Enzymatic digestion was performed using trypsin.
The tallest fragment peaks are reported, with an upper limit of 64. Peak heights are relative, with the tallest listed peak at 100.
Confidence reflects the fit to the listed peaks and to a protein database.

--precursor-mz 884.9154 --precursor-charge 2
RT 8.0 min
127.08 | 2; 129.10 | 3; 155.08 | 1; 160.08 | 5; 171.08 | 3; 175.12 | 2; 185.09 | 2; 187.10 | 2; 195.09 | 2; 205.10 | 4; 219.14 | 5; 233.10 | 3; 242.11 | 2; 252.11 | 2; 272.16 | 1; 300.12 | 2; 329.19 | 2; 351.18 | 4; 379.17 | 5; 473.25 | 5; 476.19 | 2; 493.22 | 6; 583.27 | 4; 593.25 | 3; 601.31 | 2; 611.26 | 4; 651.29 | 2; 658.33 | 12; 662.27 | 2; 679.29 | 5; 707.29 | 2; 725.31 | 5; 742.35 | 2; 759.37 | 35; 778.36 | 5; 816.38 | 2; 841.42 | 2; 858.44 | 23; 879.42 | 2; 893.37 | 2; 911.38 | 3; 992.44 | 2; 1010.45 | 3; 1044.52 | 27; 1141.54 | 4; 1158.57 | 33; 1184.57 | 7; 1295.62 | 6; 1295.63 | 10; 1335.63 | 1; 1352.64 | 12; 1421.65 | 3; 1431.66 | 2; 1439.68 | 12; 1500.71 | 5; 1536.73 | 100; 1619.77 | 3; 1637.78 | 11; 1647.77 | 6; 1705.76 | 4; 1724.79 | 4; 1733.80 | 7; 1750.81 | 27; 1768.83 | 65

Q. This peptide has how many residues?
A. 17 residues in total.

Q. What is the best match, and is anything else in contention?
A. MTPSGHNWVTGQGSGPR
How sure: 99%
Not ruled out: none

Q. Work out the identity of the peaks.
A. GP internal (155.08) | y1 (175.12) | PS internal (185.09) | GH internal (195.09) | a2 (205.10) | b2 (233.10) | HN internal (252.11) | y3 (329.19) | PSGH internal (379.17) | y5 (473.25) | PSGHN internal (493.22) | a6 (583.27) | b6-H2O (593.25) | y6 (601.31) | b6 (611.26) | y7 (658.33) | PSGHNW internal (679.29) | b7-H2O (707.29) | b7 (725.31) | y8-NH3 (742.35) | y8 (759.37) | y9-NH3 (841.42) | y9 (858.44) | b8-H2O (893.37) | b8 (911.38) | b9-H2O (992.44) | b9 (1010.45) | y10 (1044.52) | y11-NH3 (1141.54) | y11 (1158.57) | y12 (1295.63) | y13-NH3 (1335.63) | y13 (1352.64) | y14 (1439.68) | y15 (1536.73) | y16-H2O (1619.77) | y16 (1637.78) | prec (1768.83)

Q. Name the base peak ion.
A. Peak m/z 1536.73 -> y15: the last 15 residues (PSGHNWVTGQGSGPR), charge 1+.

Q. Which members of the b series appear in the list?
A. b2, b6, b7, b8 and b9.

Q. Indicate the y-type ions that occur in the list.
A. y1, y3, y5, y6, y7, y8, y9, y10, y11, y12, y13, y14, y15 and y16.

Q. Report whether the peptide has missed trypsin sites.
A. It has none.